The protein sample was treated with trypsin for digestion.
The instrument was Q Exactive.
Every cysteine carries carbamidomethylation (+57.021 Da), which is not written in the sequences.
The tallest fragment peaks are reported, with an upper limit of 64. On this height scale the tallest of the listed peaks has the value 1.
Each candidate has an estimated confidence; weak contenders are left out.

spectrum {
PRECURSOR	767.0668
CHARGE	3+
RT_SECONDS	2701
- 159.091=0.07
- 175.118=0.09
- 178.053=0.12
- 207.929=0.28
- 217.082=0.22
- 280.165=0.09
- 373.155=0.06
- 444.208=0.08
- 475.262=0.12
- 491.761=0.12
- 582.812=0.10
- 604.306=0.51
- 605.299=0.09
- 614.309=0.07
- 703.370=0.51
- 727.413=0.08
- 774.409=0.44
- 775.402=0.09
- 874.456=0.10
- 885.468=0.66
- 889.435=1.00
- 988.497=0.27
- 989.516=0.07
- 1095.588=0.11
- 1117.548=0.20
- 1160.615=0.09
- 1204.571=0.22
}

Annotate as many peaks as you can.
[(175.12, "y1"), (217.08, "internal SE"), (444.21, "internal KEDA"), (475.26, "y4"), (491.76, "b10^2"), (582.81, "b12-H2O^2"), (604.31, "y5"), (703.37, "y6"), (774.41, "y7"), (885.47, "b9"), (889.44, "y8"), (988.50, "y9"), (1095.59, "b11"), (1117.55, "y10"), (1204.57, "y11")]

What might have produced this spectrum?
SALGLKEDAPLSEVDAVEQTAR (99%)

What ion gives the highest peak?
What appears at m/z 889.435 is y8, namely the last 8 residues (DAVEQTAR), charge 1+.

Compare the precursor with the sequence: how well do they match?
Taking 767.0640 as the calculated m/z, the error equals +3.6 ppm.